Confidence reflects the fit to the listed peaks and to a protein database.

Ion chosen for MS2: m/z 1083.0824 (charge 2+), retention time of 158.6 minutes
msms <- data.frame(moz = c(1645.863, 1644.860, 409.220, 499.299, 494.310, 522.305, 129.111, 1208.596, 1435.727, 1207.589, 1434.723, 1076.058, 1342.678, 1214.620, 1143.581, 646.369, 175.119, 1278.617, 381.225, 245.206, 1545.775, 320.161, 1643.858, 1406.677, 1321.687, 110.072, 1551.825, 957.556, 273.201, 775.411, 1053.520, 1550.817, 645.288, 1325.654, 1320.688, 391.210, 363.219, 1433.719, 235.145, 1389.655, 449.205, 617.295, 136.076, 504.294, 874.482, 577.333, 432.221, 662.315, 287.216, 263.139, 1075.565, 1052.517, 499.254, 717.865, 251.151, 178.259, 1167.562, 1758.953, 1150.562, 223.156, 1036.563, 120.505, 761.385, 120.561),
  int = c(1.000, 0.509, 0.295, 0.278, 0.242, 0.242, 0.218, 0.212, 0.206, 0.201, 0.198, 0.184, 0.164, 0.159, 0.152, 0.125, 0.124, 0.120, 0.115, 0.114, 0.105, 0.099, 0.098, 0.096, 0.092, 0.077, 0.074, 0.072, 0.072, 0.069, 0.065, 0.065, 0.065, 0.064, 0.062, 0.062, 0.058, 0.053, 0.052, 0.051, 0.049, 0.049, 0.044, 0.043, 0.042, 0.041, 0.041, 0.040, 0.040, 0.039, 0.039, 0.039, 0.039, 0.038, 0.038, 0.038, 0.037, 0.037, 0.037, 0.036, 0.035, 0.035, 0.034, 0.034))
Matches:
#1 LGTHIPLPGLNPEAYAQAFR (confidence 90%)
PTMs: none
Share of listed intensity explained: 20%
Protein's organism: Rhizobium etli
Order not fixed by the main ion series: L1-H4, P6-L7, P8-N11, P12-F19
Assigned peaks: 175.119 [y1] | 1052.517 [y9] | 1433.719 [y13] | 1643.858 [y15] | 409.220 [b4] | 522.305 [b5] | 391.210 [b4-18] | 504.294 [b5-18] | 381.225 [a4] | 494.310 [a5] | 110.072 [imm. H] | 136.076 [imm. Y]
Probable co-eluting peptide: VYGLDNVQAGEM(ox)VEFPGGIR/2 at m/z 1084.03, with 263.139 [b2] | 320.161 [b3] | 499.299 [y5] | 646.369 [y6] | 662.315 [b6] | 761.385 [b7] | 775.411 [y7] | 874.482 [y8] | 1150.562 [y10] | 1278.617 [y12] | 1406.677 [y13]

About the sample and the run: The sample under study is from Rhizobium etli CFN 42. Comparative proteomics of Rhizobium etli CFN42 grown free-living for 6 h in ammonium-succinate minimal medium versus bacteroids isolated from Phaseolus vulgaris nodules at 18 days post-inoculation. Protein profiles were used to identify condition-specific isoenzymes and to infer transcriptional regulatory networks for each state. The digestion used trypsin. Fragment spectra were generated by HCD and measured on LTQ.